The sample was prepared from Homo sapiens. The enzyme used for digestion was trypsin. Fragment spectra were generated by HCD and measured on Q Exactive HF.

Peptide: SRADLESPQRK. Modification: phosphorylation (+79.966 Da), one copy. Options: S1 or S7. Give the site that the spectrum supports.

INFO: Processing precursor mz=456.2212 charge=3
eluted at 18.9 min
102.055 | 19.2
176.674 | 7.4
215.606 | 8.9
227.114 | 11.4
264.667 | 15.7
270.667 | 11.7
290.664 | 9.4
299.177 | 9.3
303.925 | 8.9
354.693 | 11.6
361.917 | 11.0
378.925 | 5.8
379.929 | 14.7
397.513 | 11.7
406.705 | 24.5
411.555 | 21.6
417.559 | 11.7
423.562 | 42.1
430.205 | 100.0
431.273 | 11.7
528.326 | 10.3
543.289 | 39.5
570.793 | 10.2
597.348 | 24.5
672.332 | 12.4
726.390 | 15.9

Modified at S7: SRADLES(+79.97)PQRK. Looking at b4 at 430.205, b5 at 543.289 and b6 at 672.332, the match is with S7, not with S1.

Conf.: high, 99%
Fragment annotation: {"431.273": "y3", "528.326": "y4", "264.667": "y4++", "430.205": "b4", "215.606": "b4++", "543.289": "b5", "672.332": "b6", "597.348": "y5-H3PO4", "299.177": "y5-H3PO4++", "726.390": "y6-H3PO4", "227.114": "b2-NH3", "423.562": "prec-H3PO4+++", "102.055": "Imm-E"}